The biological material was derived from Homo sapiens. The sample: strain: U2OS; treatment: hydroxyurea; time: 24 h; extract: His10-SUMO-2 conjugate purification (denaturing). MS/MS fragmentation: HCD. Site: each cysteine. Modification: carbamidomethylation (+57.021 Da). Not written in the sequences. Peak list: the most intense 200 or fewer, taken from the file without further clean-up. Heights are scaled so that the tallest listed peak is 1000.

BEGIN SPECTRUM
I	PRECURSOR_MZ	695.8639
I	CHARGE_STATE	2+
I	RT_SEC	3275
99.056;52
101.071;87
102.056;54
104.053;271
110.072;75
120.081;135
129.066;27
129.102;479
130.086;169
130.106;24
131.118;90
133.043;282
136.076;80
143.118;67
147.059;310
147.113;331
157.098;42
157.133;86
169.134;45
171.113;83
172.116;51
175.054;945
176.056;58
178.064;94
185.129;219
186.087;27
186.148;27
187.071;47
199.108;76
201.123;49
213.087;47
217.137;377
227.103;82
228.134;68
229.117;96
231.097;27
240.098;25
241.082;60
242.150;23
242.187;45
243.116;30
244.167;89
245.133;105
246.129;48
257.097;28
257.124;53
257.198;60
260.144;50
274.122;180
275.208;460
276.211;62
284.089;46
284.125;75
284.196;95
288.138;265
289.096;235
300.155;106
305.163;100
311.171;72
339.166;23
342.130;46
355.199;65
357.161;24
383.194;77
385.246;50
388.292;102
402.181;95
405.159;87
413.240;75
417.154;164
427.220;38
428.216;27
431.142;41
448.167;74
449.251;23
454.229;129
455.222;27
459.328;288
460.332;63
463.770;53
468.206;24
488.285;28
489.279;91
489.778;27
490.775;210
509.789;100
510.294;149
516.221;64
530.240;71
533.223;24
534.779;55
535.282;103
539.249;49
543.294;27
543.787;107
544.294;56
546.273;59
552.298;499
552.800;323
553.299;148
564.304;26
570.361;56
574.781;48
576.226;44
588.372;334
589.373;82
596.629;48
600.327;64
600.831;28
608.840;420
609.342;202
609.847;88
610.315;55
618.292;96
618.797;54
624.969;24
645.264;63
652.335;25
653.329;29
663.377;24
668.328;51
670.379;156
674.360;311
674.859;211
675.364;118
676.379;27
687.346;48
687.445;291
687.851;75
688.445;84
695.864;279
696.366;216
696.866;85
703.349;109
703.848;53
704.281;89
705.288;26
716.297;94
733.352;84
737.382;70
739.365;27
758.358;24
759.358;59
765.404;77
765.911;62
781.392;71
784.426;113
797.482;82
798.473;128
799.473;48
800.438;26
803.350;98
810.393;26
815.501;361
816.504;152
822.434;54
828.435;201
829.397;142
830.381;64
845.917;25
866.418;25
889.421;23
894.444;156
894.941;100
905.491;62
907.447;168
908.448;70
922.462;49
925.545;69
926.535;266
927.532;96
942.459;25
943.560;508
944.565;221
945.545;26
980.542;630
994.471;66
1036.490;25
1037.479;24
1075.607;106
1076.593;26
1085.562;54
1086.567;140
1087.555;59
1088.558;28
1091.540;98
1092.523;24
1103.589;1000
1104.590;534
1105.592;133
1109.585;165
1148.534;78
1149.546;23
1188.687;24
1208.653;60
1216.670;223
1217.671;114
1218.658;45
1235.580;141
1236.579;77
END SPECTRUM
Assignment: [Carbamyl]-MICQQVEAIKK
Posterior probability: 99%
Modifications: carbamylation on the N-terminus | Matched intensity: 61% | Backbone bonds with an ion: 10 of 10 | Residues whose order the peaks leave open: none
Annotation:
* 147.113 = y_1
* 275.208 = y_2
* 388.292 = y_3
* 459.328 = y_4
* 588.372 = y_5
* 687.445 = y_6
* 815.501 = y_7
* 943.560 = y_8
* 1103.589 = y_9
* 552.298 = y_9^2
* 1216.670 = y_10
* 608.840 = y_10^2
* 175.054 = b_1
* 288.138 = b_2
* 448.167 = b_3
* 576.226 = b_4
* 704.281 = b_5
* 803.350 = b_6
* 129.102 = y_1-18
* 130.086 = y_1-17
* 257.198 = y_2-18
* 570.361 = y_5-18
* 797.482 = y_7-18
* 798.473 = y_7-17
* 925.545 = y_8-18
* 926.535 = y_8-17
* 463.770 = y_8-17^2
* 1086.567 = y_9-17
* 543.294 = y_9-18^2
* 543.787 = y_9-17^2
* 600.327 = y_10-17^2
* 147.059 = a_1
* 260.144 = a_2
* 687.346 = prec-17^2
* 695.864 = prec^2
* 157.133 = int(AI-28)
* 185.129 = int(AI)
* 201.123 = int(VE-28)
* 228.134 = int(QV)
* 229.117 = int(VE)
* 242.187 = int(IK)
* 246.129 = int(IC-28)
* 257.124 = int(QQ)
* 274.122 = int(IC)
* 289.096 = int(CQ)
* 300.155 = int(VEA)
* 402.181 = int(ICQ)
* 413.240 = int(VEAI)
* 417.154 = int(CQQ)
* 428.216 = int(QVEA)
* 516.221 = int(CQQV)
* 530.240 = int(ICQQ)
* 101.071 = Q immonium
* 102.056 = E immonium
* 104.053 = M immonium
* 133.043 = C(cam) immonium
* 130.106 = y_1-18 iso1
* 176.056 = b_1 iso1
* 276.211 = y_2 iso1
* 460.332 = y_4 iso1
* 544.294 = y_9-17^2 iso1
* 552.800 = y_9^2 iso1
* 553.299 = y_9^2 iso2
* 589.373 = y_5 iso1
* 600.831 = y_10-17^2 iso1
* 609.342 = y_10^2 iso1
* 609.847 = y_10^2 iso2
* 687.851 = prec-17^2 iso1
* 688.445 = y_6 iso1
* 696.366 = prec^2 iso1
* 696.866 = prec^2 iso2
* 705.288 = b_5 iso1
* 799.473 = y_7-17 iso1
* 816.504 = y_7 iso1
* 927.532 = y_8-17 iso1
* 944.565 = y_8 iso1
* 1104.590 = y_9 iso1
* 1105.592 = y_9 iso2
* 1217.671 = y_10 iso1